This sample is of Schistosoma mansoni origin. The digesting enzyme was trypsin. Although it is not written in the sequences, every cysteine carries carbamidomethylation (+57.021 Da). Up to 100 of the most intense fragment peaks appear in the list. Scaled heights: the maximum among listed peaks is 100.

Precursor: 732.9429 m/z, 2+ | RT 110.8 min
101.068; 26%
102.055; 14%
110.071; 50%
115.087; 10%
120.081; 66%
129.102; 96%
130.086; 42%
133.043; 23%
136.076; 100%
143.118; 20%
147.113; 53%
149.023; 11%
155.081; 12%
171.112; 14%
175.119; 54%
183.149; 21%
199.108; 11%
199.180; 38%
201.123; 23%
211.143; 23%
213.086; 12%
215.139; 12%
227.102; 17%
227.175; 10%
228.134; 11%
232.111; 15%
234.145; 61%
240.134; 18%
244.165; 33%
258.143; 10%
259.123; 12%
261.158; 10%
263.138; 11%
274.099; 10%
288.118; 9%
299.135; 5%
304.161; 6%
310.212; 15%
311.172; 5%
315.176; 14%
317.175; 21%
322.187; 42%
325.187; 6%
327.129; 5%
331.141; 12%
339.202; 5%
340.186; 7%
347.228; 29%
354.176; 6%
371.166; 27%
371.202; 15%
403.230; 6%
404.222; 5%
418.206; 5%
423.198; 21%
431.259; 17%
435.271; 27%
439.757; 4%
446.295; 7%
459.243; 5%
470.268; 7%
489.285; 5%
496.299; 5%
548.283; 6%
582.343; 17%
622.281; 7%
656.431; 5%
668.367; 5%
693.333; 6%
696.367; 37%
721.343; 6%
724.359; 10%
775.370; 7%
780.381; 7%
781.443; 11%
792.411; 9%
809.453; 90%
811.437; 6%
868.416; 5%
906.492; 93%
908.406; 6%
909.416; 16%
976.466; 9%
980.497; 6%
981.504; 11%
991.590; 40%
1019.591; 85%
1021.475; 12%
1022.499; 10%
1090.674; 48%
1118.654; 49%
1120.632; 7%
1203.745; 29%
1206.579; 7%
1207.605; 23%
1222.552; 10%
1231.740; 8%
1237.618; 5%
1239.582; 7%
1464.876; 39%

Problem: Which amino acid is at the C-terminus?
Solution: Lysine, i.e. K.

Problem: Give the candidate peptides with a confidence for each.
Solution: VDRVPELPLVLSK (prob. 99%)

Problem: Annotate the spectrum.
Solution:
m/z 147.113: y1
m/z 234.145: y2
m/z 347.228: y3
m/z 446.295: y4
m/z 656.431: y6
m/z 371.202: b3
m/z 470.268: b4
m/z 696.367: b6
m/z 809.453: b7
m/z 906.492: b8
m/z 1019.591: b9
m/z 1118.654: b10
m/z 1231.740: b11
m/z 129.102: y1-H2O
m/z 130.086: y1-NH3
m/z 354.176: b3-NH3
m/z 668.367: a6
m/z 991.590: a9
m/z 1203.745: a11
m/z 1464.876: p
m/z 310.212: int. PLV
m/z 340.186: int. PEL
m/z 102.055: immonium E
Probably mixed in: GICVVPGSGFGQQEGTYHFR [z=3] - b2 171.112, y1 175.119, y2 322.187, b3 331.141, y3 459.243, y6 780.381, y7 909.416, y10 1222.552